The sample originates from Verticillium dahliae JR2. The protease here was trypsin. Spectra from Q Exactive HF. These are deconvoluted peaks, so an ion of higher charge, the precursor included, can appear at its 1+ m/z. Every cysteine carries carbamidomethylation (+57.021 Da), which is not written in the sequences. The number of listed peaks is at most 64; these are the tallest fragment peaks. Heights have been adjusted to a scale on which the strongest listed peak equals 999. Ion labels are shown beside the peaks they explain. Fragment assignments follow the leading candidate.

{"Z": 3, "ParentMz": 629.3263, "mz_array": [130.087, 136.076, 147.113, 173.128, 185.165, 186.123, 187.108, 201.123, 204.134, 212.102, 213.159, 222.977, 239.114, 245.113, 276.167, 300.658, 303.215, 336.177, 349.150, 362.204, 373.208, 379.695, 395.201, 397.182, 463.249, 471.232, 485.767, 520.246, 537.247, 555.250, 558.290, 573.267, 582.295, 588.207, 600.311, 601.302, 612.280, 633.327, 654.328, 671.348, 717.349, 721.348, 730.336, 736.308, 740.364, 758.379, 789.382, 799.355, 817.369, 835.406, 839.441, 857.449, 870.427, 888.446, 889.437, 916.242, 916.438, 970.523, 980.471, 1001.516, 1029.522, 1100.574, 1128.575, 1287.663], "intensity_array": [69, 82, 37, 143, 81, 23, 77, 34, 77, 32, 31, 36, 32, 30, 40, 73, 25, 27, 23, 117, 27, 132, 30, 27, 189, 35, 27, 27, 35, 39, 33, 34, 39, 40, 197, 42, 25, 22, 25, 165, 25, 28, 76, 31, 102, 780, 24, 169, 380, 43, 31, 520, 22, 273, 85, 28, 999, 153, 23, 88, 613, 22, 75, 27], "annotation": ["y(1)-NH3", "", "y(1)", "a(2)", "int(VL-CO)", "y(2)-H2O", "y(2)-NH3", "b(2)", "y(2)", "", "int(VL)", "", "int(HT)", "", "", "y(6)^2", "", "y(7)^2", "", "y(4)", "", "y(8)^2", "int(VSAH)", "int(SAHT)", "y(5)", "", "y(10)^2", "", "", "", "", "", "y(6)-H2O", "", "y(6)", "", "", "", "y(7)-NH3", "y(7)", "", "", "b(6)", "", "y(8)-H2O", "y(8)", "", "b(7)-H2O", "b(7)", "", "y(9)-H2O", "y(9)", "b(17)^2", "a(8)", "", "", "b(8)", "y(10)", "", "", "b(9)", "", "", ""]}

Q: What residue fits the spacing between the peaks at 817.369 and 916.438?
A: The residue mass of valine (V) is 99.068, which matches the gap of 99.069.

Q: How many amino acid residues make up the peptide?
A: It has 18 residues.

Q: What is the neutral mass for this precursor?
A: 1884.957 Da. Working: subtract the proton mass 1.00728 from the m/z, then multiply by 3.

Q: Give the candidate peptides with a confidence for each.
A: SIERDESVLVSAHTSAGK [0.99]

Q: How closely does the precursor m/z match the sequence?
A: That is an error of +1.6 ppm, since the calculated m/z is 629.3253.

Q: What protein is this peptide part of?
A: ATP-dependent RNA helicase DOB1 (BJF96_g3877, A0AA44WN79), residues 180 to 197 (shared; other genes: 1).

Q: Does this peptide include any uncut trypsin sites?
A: Cleavage did not occur after R4; the total is 1.